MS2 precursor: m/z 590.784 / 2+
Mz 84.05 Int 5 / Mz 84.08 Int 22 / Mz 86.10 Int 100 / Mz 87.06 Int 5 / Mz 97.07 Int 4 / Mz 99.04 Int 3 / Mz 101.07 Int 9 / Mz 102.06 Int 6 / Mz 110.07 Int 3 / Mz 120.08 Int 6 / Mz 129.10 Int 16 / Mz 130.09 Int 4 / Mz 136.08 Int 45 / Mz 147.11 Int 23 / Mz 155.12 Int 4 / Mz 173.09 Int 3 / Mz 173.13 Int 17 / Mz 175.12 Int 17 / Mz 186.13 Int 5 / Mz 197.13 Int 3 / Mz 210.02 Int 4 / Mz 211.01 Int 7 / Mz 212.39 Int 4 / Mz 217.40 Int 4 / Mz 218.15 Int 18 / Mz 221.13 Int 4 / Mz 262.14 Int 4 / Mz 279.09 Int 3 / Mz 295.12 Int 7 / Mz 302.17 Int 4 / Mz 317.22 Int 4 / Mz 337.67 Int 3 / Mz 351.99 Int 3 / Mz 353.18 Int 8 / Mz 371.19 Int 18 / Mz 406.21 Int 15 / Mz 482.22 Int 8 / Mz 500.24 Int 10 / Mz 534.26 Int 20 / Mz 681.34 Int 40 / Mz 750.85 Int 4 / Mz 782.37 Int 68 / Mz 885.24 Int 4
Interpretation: [Gln->pyro-Glu]-QSSITFQSGSR, high
Mods: cyclisation to pyroglutamate on the N-terminus | Matched intensity: 53% | Cleavages seen: 5 of 10 | Protein: Keratin, type II cytoskeletal 75 (KRT75, O95678) | Location: 4-14 | Taxon: Homo sapiens | Precursor neutral mass: 1179.553 Da
Matched peaks:
84.05,a1
86.10,imm(L/I)
101.07,imm(Q)
120.08,imm(F)
175.12,y1
302.17,SIT internal
406.21,y4
482.22,b5-H2O
500.24,b5
534.26,y5
681.34,y6
782.37,y7

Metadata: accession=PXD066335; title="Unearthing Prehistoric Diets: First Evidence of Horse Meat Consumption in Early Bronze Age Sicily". Sample species: Homo sapiens. The sample: material: pottery residue (ceramic sherd powder); setting: archaeological site, Early Bronze Age ritual enclosure; time: Early Bronze Age (third millennium BCE); extract: sequential acidic and alkaline SDS extraction, pooled. Protein cleavage by trypsin. MS used: Q Exactive Plus. The peak lists were processed by MaxQuant, which moves fragments of known charge to their 1+ m/z.